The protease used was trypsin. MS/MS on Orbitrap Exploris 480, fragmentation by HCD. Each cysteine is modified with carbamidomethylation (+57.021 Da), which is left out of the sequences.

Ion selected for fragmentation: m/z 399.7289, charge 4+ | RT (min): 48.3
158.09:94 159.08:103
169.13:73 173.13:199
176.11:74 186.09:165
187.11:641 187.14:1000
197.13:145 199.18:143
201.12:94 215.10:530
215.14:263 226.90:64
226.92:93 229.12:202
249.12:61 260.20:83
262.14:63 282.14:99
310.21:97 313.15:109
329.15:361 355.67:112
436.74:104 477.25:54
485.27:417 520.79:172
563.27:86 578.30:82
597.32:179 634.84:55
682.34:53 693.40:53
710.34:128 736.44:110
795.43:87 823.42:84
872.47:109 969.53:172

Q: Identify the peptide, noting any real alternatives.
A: ITIIDAPGHRDFIK
Reliability: 0.99

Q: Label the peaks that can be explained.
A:
* 187.14 = a2
* 197.13 = b2-H2O
* 215.14 = b2
* 260.20 = y2
* 310.21 = b3-H2O
* 436.74 = y7^2+
* 485.27 = y8^2+
* 520.79 = y9^2+
* 563.27 = PGHRD internal
* 578.30 = y10^2+
* 634.84 = y11^2+
* 710.34 = PGHRDF internal
* 872.47 = y7
* 969.53 = y8

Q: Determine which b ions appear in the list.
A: b2.

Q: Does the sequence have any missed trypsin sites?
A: It contains 1, located after R10.